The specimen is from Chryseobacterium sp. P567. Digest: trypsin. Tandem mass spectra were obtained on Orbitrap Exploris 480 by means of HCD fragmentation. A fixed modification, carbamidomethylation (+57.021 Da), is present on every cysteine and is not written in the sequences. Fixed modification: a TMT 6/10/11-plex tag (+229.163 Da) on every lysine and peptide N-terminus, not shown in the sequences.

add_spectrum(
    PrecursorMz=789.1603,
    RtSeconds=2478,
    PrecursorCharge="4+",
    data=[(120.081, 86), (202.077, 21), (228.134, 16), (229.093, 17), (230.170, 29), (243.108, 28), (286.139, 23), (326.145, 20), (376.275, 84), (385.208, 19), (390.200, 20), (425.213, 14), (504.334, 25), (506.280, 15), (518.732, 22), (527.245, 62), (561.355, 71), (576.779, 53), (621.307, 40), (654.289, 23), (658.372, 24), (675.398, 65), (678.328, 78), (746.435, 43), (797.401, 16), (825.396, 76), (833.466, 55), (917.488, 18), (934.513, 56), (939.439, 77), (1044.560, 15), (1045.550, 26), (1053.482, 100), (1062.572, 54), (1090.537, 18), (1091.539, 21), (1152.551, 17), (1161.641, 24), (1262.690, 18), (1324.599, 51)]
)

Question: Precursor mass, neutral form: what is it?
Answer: The value is 3152.612 Da, the product of (m/z − 1.00728) and 4.

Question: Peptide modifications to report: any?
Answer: Yes, it bears deamidation on N3.

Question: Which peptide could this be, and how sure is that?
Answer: FEN[Deamidated]GFNNVGDIVLNQTVQTSANGQK (0.99)

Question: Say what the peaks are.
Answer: 1053.482 = b7; 120.081 = imm(F); 376.275 = y1; 678.328 = b4; 939.439 = b6; 825.396 = b5; 561.355 = y3; 675.398 = y4; 934.513 = y7; 833.466 = y6; 1062.572 = y8; 1324.599 = b10; 746.435 = y5; 621.307 = b3; 230.170 = cleaved tag; 243.108 = int. NQ; 1045.550 = y8-NH3; 504.334 = y2; 658.372 = y4-NH3; 1161.641 = y9; 286.139 = int. GDI; 385.208 = int. VGDI; 1262.690 = y10; 917.488 = y7-NH3; 229.093 = int. NN; 1152.551 = b8; 228.134 = int. LN; 797.401 = a5; 506.280 = b2; 1044.560 = y8-H2O